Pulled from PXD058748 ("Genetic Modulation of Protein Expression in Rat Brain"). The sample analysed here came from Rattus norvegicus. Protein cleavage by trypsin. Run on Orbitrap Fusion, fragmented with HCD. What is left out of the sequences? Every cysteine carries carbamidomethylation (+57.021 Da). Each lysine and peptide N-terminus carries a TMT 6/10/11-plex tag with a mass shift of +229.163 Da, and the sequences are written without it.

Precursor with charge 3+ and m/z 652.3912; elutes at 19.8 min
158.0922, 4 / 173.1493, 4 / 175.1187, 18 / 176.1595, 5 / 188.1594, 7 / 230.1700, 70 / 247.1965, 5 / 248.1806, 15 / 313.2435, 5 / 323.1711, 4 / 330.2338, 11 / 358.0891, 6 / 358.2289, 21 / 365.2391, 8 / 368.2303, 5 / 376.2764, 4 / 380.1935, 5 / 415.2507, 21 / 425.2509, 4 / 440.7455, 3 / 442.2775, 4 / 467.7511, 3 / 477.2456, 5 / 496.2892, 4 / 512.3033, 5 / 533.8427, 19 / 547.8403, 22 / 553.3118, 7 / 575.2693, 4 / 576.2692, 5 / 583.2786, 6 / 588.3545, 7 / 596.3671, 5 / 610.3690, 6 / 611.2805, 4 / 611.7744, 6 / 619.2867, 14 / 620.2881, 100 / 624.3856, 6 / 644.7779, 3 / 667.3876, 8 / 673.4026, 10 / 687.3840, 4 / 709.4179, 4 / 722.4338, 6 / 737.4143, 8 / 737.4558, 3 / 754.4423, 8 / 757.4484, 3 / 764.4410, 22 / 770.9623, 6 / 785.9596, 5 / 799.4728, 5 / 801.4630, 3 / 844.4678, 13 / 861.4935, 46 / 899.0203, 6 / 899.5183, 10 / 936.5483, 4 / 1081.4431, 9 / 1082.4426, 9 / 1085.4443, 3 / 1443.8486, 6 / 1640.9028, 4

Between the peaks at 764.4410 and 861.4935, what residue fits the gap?
The spacing of 97.0525 matches proline (P), whose residue mass is 97.0528.

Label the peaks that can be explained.
m/z 158.09: y1-17
m/z 175.12: y1
m/z 230.17: intact tag
m/z 323.17: int. PPQ
m/z 330.23: a1
m/z 358.23: b1
m/z 368.23: y3-17
m/z 380.19: int. GPPQ
m/z 415.25: b2
m/z 425.25: y4-17
m/z 442.28: y4
m/z 477.25: int. PPGPAG
m/z 496.29: y5-17
m/z 512.30: b3
m/z 547.84: b6^2+
m/z 596.37: b7^2+
m/z 610.37: y6
m/z 667.39: y7
m/z 673.40: b9^2+
m/z 709.42: a5
m/z 722.43: y12^2+
m/z 737.41: b5
m/z 757.45: b11^2+
m/z 764.44: y8
m/z 770.96: y13^2+
m/z 785.96: b12^2+
m/z 799.47: y14^2+
m/z 844.47: y9-17
m/z 861.49: y9

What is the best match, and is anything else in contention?
QGPPQKPPGPAGPIR - 99%

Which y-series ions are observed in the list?
y1, y4, y6, y7, y8, y9, y12, y13 and y14.